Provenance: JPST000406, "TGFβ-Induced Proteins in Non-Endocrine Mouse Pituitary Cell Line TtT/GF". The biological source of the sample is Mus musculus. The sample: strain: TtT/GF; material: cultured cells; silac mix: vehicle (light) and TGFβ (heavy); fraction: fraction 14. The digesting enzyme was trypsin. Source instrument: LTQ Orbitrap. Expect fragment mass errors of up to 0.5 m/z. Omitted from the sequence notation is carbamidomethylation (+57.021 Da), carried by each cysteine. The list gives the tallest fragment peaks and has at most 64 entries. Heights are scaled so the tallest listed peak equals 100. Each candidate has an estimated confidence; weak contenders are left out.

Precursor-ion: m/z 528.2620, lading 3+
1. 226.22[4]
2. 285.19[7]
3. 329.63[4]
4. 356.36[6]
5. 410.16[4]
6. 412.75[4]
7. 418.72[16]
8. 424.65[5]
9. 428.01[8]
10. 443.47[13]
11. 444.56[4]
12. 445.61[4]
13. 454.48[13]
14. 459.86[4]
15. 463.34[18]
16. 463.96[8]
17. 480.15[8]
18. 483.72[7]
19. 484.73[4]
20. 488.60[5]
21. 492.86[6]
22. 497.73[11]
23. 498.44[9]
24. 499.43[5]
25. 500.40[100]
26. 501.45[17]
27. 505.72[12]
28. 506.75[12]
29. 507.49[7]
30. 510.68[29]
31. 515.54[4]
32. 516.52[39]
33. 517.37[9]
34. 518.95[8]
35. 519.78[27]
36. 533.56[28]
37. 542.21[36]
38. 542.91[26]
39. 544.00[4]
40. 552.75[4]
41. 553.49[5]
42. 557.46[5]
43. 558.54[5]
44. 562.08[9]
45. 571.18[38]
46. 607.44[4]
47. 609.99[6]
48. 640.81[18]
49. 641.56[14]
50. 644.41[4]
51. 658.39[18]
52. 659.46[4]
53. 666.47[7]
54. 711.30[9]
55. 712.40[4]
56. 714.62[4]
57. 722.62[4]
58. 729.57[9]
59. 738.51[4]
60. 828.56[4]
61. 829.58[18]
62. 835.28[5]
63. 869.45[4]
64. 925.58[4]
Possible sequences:
1. FHPNGSTLASAGFDR(+6.02) (0.99)
Mods: a heavy SILAC label on R15
Calculated monoisotopic mass: 1581.7631 Da
Precursor error: +0.7 ppm
Share of listed intensity explained: 44%
Cleavages seen: 6 of 14
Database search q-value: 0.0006
Neutral mass: 1581.764 Da
Fragment matches: y4 (500.40), b12²⁺ or y5 (571.18), b11²⁺ (542.21), b11-H2O²⁺ (533.56), b9²⁺ or y9-H2O²⁺ (463.34), y6 (658.39), y4 isotope (501.45), y3 (443.47), b9-H2O²⁺ (454.48), y7 (729.57), b12-H2O²⁺ (562.08), b8²⁺ (428.01), b2 (285.19), y6 isotope (659.46), b9 (925.58), b13²⁺ (644.41), y3 isotope (444.56)